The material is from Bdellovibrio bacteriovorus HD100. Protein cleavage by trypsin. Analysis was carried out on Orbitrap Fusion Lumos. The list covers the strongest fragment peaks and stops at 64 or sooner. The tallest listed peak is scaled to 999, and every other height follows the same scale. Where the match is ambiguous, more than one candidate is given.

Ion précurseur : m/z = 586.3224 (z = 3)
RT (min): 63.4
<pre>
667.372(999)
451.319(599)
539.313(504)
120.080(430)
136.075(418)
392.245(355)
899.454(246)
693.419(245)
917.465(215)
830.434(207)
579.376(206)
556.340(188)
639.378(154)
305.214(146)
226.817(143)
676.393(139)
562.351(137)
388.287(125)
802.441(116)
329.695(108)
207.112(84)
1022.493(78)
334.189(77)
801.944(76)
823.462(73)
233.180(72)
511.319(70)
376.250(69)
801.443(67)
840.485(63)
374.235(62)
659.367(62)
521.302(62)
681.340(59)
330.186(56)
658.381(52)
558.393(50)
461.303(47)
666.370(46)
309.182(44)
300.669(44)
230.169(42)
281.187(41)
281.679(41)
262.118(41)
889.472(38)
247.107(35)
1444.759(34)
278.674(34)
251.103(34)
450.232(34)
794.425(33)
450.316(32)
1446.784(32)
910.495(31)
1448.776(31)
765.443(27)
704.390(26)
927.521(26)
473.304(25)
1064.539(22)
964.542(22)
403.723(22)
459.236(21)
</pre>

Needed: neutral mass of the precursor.
It comes to 1755.945 Da, via (m/z − 1.00728) × 3.

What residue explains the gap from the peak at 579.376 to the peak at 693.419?
The difference is 114.043, which corresponds to asparagine (N), residue mass 114.043.

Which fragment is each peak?
451.319 y1; 579.376 y2; 693.419 y3; 840.485 y4; 927.521 y5; 392.245 b1; 539.313 b2; 667.372 b3; 830.434 b4; 917.465 b5; 1064.539 b6; 562.351 y2-NH3; 281.679 y2-NH3^2+; 676.393 y3-NH3; 823.462 y4-NH3; 910.495 y5-NH3; 521.302 b2-H2O; 899.454 b5-H2O; 511.319 a2; 639.378 a3; 802.441 a4; 889.472 a5; 251.103 int(YS); 262.118 int(FN); 120.080 immonium F; 136.075 immonium Y; 305.214 whole tag

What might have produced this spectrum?
(+304.21)-SFQYSFNQK(+304.21)
Probability correct: 99%